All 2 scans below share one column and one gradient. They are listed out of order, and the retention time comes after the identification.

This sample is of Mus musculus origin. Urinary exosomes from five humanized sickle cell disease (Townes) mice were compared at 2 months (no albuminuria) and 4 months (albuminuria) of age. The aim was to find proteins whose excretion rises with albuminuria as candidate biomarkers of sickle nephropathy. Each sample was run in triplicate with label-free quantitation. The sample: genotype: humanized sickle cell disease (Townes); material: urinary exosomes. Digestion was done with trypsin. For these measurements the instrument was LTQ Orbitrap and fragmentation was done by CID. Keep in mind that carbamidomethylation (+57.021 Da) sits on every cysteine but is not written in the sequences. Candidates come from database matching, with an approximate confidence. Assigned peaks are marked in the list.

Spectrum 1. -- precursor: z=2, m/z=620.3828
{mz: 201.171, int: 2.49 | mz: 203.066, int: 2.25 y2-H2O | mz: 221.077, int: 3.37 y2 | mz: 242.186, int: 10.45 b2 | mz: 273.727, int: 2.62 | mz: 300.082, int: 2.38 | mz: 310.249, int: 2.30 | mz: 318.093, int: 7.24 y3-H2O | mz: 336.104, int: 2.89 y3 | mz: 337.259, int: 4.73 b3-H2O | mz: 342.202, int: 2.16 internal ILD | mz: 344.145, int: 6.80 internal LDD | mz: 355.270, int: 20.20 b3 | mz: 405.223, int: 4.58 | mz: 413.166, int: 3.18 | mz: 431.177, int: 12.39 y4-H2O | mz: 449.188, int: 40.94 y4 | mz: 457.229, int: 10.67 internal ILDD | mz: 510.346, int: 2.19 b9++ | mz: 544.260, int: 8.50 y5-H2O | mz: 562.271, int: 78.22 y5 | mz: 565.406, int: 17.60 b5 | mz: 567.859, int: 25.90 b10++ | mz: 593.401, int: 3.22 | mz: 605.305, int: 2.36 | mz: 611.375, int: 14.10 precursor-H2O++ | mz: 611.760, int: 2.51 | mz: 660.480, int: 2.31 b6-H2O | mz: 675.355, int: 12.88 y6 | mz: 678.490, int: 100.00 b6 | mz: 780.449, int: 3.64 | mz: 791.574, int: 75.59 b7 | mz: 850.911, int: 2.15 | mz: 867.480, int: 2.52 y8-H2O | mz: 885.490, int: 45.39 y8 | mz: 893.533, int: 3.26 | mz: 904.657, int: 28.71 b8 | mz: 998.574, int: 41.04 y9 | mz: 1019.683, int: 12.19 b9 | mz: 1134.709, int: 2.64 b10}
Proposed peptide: LKIPLIILDDS [0.99]
RT: 60.1 min

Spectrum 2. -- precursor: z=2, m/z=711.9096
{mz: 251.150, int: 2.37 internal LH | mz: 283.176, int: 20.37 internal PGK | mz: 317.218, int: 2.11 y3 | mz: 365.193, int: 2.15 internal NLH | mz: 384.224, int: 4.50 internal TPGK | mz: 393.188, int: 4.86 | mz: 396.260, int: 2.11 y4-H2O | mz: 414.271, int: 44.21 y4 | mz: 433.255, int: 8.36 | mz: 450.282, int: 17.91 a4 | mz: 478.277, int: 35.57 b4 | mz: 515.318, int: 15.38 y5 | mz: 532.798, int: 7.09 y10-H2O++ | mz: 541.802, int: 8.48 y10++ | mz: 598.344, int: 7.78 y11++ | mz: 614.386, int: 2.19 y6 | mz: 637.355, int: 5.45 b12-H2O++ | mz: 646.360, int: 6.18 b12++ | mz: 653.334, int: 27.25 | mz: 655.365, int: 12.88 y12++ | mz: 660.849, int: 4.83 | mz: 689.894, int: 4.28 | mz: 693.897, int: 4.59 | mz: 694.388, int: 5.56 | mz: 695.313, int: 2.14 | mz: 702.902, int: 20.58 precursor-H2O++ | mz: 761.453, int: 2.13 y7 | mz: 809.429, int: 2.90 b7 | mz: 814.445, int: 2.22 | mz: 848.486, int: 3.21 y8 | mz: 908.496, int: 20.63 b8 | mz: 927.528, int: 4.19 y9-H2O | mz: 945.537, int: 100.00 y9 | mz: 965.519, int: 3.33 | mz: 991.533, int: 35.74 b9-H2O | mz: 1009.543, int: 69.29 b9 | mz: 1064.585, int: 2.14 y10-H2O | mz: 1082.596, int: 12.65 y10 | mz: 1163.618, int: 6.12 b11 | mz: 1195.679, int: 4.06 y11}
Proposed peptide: INLHPSFVTPGKL [0.99]
RT: 49.3 min